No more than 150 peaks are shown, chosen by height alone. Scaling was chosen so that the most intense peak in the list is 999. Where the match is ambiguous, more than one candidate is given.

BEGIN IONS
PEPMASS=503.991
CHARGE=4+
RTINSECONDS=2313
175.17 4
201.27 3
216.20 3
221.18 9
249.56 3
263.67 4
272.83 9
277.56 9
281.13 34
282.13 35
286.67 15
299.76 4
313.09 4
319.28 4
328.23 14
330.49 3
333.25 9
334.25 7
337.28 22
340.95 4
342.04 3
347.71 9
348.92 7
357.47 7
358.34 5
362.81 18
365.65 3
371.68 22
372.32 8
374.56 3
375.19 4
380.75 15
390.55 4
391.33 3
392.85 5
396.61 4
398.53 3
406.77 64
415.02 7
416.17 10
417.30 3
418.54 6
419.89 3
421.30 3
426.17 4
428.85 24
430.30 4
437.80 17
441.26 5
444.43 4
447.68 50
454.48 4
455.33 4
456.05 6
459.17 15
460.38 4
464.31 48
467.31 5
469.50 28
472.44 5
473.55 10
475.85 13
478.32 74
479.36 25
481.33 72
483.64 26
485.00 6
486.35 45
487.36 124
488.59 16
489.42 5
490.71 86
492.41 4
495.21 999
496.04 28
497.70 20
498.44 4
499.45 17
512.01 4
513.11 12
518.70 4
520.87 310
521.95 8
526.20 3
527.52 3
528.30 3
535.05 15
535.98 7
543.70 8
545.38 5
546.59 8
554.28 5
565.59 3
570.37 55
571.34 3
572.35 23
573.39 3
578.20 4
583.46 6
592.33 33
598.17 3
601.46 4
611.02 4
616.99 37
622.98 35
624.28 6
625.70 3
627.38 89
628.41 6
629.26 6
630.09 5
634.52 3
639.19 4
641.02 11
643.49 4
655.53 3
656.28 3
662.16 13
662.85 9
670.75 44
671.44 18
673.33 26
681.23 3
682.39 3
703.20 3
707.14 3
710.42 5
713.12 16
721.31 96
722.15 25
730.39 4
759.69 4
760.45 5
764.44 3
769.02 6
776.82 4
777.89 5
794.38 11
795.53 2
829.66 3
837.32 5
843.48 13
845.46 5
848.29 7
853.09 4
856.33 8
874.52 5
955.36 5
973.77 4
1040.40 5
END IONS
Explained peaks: 406.77 y6^2 | 464.31 y7^2 | 520.87 y8^2 | 570.37 y9^2 | 627.38 y10^2 | 670.75 y11^2 | 447.68 y11^3 | 721.31 y12^2 | 481.33 y12^3 | 572.35 b6 | 673.33 b7 | 337.28 b7^2 | 487.36 b10^2 | 490.71 b14^3 | 428.85 b9-H2O^2 | 478.32 b10-H2O^2 | 592.33 b12-H2O^2 | 573.39 b6+i
Plausible peptides:
- KDGGTLTSNVIDMHSM(+15.99)YK (prob. 55%)
- KDGGTLTSNVIDM(+15.99)HSMYK (prob. 45%)
The peaks do not settle the modification site.
Source protein: Putative endopeptidase (SAMN02745229_03745, A0A1M6EM26); Organism: Butyrivibrio fibrisolvens

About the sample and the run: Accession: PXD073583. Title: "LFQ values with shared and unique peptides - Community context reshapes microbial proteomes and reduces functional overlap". Conditions of this sample: medium: YCFA medium. The proteins were cleaved with trypsin. Fragment ions were generated by CID. Fragments were measured at unit resolution, so match them within 0.5 m/z.